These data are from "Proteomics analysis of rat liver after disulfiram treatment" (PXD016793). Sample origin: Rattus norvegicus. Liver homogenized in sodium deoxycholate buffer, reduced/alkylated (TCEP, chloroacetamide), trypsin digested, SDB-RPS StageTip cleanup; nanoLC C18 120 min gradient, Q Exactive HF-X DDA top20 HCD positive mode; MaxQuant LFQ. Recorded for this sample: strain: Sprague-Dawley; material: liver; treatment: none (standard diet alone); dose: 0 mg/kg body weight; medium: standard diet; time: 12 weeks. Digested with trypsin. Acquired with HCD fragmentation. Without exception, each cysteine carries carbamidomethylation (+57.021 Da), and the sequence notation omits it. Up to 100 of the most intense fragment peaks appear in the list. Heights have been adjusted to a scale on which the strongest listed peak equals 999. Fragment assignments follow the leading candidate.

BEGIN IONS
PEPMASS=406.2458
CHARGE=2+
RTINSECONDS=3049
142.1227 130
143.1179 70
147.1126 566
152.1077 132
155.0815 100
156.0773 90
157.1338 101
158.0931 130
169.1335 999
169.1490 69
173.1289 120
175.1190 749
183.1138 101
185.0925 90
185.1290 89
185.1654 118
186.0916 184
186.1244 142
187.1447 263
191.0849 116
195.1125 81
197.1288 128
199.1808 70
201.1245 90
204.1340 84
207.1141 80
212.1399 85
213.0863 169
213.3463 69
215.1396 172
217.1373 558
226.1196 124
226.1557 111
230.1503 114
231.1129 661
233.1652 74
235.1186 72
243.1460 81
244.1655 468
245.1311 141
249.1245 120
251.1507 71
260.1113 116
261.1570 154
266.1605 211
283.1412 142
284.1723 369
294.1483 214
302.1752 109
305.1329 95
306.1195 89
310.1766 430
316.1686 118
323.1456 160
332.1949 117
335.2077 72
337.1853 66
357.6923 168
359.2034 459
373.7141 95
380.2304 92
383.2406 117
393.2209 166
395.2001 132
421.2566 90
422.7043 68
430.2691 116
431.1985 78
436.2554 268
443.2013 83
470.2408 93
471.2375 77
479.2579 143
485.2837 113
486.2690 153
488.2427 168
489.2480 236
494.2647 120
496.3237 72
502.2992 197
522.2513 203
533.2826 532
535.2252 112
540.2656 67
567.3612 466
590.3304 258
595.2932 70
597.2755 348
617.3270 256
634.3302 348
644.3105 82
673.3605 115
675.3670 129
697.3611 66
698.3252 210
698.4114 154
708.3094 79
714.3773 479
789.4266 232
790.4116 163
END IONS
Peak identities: y1+ (147.1126); y2+ (284.1723); y3+ (383.2406); y4+ (496.3237); y5+ (567.3612); b2+ (245.1311); b3+ (316.1686); y2-H2O+ (266.1605); a2+ (217.1373)
Hits:
1. LMALVHK (strong)
Mods: none
Formula: C37H66N10O8S
Matched intensity: 14%
Source protein: Xaa-Pro aminopeptidase 3 (Xpnpep3, B5DEQ3)
Taxon: Rattus norvegicus
Observed mass: 810.477 Da
Order not shown by the fragments: L1-M2